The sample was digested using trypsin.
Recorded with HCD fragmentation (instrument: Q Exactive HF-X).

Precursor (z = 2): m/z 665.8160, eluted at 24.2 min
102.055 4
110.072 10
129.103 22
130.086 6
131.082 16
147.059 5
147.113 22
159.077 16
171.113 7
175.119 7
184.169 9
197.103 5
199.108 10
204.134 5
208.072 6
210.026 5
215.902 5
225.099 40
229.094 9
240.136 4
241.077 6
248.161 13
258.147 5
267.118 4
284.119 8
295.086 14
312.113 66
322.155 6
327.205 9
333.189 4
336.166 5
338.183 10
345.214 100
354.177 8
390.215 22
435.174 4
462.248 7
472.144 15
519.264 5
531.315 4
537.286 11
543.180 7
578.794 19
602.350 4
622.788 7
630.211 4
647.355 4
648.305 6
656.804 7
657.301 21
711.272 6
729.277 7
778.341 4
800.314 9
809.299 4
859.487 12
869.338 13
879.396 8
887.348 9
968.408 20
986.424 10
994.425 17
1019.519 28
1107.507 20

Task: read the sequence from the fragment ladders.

Since the precursor at m/z 665.8160 has charge 2+, its neutral mass is 1329.617 Da.

Stepping through the y ions from the C-terminus, beginning from water plus a proton (19.018):
y1 147.113: +128.095 = K
y2 248.161: +101.048 = T
y3 345.214: +97.053 = P
y5 531.315: +186.101 = maybe S + V; order not shown
y6 602.350: +71.035 = A
y(n) 859.487: +257.137 = maybe E + K, or R + T; order not shown
y(n) 1019.519: +160.032 = C(+57.02)
MH+ exceeds the last y ion by 311.11, corresponding to an unassigned stretch

b ladder, starting at 1.007 for a proton, read from the N-terminus:
b(n) 312.113: +311.106 = an unassigned stretch
b(n) 472.144: +160.031 = C(+57.02)
b(n) 543.180: +71.036 = A
b(n) 630.211: +87.031 = S
b(n) 729.277: +99.066 = V
b(n) 800.314: +71.037 = A
b(n) 887.348: +87.034 = S
b(n) 986.424: +99.076 = V
MH+ less water exceeds the last b ion by 326.19, corresponding to an unassigned stretch

The steps fix {311.106}C(cam)ASVASVPTK, where a mass stands for residues that they leave open.

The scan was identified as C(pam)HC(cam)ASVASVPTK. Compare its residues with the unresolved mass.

- C(pam)H: calculated 311.105, observed 311.106
Whole peptide: calculated 1329.617 Da, measured 1329.617.

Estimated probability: 90%
What each peak is:
imm H 110.072
y1-H2O 129.103
y1-NH3 130.086
internal AS-CO 131.082
a1 147.059
y1 147.113
internal AS 159.077
internal VA 171.113
internal PT 199.108
internal ASV-H2O 240.136
y2 248.161
internal ASV 258.147
a2 284.119
b2 312.113
y3-H2O 327.205
y3 345.214
b8-H2O(2+) 435.174
b3 472.144
y5 531.315
b4 543.180
y11(2+) 578.794
y6 602.350
b5 630.211
precursor-H2O(2+) 656.804
precursor-NH3(2+) 657.301
b6-H2O 711.272
b6 729.277
b7 800.314
y9 859.487
b8-H2O 869.338
b8 887.348
b9-H2O 968.408
b9 986.424
y10 1019.519